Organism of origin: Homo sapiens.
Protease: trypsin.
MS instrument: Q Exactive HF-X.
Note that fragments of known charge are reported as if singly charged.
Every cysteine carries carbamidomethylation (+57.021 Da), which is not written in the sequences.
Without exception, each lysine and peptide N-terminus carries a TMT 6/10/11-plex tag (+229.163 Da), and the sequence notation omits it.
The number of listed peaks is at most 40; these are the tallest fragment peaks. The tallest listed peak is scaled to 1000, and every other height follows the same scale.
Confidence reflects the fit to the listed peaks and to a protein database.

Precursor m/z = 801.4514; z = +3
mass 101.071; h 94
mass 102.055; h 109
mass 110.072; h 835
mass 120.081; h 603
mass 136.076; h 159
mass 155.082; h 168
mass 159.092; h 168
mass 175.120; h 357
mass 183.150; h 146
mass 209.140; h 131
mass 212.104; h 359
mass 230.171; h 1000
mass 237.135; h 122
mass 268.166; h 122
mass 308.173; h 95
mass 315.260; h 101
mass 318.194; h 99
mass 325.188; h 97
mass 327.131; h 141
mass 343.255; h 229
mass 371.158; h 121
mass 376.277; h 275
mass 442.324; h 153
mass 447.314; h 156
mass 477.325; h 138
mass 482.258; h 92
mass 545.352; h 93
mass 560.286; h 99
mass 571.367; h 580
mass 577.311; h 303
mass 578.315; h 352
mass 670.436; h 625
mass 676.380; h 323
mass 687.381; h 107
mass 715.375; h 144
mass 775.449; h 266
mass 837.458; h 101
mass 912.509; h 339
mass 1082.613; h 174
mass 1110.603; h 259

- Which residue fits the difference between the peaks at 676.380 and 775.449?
  Subtraction gives 99.069, which matches the residue mass of valine (V) (99.068).

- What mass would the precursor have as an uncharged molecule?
  2401.332 Da, obtained as 3 × (m/z − 1.00728).

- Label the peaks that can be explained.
  175.120,y1 +R
577.311,y5
676.380,y6 +V
775.449,y7 +V
912.509,y8 +H
1082.613,y10 +GI
343.255,b1 +L
442.324,b2 +V
571.367,b3 +E
670.436,b4 +V
1110.603,b9
560.286,y5-NH3
315.260,a1
155.082,internal GP
209.140,internal HV-CO
212.104,internal PN
237.135,internal HV
268.166,internal GPL
308.173,internal GIH
325.188,internal GGPL
327.131,internal PND
102.055,imm E
110.072,imm H
120.081,imm F
230.171,whole tag

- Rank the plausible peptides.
  LVEVPNDGGPLGIHVVPFSAR
Match probability: 99%
Runners-up: -

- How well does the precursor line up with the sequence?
  Using the theoretical m/z of 801.4513, one obtains an error of +0.1 ppm.

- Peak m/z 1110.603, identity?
  That peak, m/z 1110.603, is b9: the first 9 residues (LVEVPNDGG), charge 1+.

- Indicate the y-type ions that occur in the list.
  y1, y5, y6, y7, y8 and y10.